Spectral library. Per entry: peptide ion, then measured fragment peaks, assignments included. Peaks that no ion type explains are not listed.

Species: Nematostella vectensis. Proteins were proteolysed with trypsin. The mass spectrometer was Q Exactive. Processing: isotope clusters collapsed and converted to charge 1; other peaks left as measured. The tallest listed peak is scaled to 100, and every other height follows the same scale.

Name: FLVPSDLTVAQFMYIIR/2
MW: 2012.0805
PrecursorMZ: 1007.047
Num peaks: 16
169.13 6 VP-CO internal
175.12 14 y1+
197.13 6 VP internal
233.16 35 a2+
261.16 66 b2+
300.12 31 PSD internal
413.20 12 PSDL internal
514.25 12 PSDLT internal
564.35 6 y4+
695.40 10 y5+
842.45 18 y6+
970.52 10 y7+
1041.55 70 y8+
1140.62 37 y9+
1241.68 16 y10+
1653.86 100 y14+
Conf.: 99%